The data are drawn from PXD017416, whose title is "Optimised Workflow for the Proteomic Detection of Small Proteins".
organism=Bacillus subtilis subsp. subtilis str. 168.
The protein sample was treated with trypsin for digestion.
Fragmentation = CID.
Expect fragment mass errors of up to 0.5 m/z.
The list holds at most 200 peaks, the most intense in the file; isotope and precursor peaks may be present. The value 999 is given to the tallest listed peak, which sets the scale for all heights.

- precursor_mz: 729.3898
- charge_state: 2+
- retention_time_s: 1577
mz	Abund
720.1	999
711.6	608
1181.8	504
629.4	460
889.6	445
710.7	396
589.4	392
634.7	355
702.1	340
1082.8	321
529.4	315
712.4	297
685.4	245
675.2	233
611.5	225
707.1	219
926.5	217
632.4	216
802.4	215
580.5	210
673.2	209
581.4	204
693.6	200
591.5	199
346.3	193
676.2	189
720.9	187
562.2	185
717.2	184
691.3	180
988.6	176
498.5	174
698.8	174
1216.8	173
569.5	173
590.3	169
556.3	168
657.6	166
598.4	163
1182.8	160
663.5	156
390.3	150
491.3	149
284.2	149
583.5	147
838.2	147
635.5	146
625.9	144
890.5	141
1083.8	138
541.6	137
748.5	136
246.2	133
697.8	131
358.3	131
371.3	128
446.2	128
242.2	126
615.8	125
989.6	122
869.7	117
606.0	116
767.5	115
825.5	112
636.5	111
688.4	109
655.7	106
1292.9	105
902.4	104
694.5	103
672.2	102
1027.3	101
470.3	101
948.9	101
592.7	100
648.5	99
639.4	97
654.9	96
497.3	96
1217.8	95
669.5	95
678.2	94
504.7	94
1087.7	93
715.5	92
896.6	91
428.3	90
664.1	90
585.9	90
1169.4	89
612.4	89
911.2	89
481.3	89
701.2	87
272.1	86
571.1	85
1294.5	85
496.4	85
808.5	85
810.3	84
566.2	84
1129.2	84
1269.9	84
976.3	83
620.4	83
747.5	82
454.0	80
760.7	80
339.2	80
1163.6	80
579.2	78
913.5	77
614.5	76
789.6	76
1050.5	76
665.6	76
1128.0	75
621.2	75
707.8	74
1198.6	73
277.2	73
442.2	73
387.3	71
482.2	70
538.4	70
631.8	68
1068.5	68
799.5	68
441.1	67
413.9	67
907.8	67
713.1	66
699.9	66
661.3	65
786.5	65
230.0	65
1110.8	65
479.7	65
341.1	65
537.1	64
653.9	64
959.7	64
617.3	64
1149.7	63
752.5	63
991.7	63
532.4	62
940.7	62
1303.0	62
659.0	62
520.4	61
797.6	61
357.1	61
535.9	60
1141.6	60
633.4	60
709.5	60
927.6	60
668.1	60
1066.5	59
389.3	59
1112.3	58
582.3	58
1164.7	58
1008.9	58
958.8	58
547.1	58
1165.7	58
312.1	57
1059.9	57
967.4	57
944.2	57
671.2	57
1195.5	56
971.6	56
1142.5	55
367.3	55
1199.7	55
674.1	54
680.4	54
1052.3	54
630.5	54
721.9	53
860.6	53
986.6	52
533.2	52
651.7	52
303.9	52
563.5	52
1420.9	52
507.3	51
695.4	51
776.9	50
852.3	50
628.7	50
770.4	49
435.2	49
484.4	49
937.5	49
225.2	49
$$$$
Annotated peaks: 277.2 = y3 | 532.4 = y5 | 589.4 = y6 | 688.4 = y7 | 802.4 = y8 | 889.6 = y9 | 988.6 = y10 | 1087.7 = y11 | 1216.8 = y12 | 242.2 = b2 | 371.3 = b3 | 470.3 = b4 | 569.5 = b5 | 770.4 = b7 | 869.7 = b8 | 926.5 = b9 | 1082.8 = b10 | 1181.8 = b11 | 358.3 = y4-H2O | 971.6 = y10-NH3 | 225.2 = b2-NH3 | 639.4 = b6-NH3 | 752.5 = b7-H2O | 720.1 = parent-H2O²⁺ | 590.3 = y6 M+1 | 890.5 = y9 M+1 | 927.6 = b9 M+1 | 989.6 = y10 M+1 | 1083.8 = b10 M+1 | 1182.8 = b11 M+1 | 1217.8 = y12 M+1
Ranking:
1) IQEVVSNVGRVSGN - firm
Modifications: none
Mass error: +1.1 ppm
Explained intensity: 24%
Bond coverage: 10 of 13
From protein: ATP synthase gamma chain (atpG, P37810)
Position in protein: 49-62
Taxon: Bacillus subtilis
Stretches of unproven order: I1-Q2, S12-N14